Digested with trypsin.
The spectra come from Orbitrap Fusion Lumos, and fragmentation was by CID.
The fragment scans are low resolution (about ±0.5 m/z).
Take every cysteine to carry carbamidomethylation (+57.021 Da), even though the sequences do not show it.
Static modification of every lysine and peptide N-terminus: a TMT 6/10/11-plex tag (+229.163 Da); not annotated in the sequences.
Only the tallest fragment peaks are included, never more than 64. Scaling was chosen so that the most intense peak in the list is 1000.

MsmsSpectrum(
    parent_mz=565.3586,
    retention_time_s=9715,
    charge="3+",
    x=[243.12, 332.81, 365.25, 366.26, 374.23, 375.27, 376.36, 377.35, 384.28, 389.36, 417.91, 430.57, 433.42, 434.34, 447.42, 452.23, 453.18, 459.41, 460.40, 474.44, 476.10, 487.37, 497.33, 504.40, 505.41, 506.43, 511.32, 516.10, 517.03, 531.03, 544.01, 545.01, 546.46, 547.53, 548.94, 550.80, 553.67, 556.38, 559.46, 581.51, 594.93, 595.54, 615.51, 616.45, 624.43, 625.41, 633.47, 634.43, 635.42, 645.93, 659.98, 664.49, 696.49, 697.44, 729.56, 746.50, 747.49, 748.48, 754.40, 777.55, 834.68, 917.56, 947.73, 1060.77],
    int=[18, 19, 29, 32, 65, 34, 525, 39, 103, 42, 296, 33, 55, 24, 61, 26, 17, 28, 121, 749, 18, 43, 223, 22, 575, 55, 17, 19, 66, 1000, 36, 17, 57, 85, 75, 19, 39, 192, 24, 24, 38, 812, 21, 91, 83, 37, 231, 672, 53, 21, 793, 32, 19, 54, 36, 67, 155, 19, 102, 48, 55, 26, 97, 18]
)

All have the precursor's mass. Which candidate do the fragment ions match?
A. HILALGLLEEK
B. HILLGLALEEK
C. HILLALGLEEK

HILALGLLEEK, labeled A. The matched b and y ions number 21 for A, 12 for B and 16 for C.

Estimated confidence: 0.99
What each peak is: 376.36 y1; 377.35 y1 13C; 389.36 b5^2; 417.91 b6^2; 459.41 y6^2; 474.44 b7^2; 487.37 y2-H2O; 505.41 y2; 506.43 y2 13C; 531.03 b8^2; 595.54 b9^2; 616.45 y3-H2O; 634.43 y3; 635.42 y3 13C; 659.98 b10^2; 729.56 y4-H2O; 747.49 y4; 748.48 y4 13C; 777.55 b5; 834.68 b6; 917.56 y6; 947.73 b7; 1060.77 b8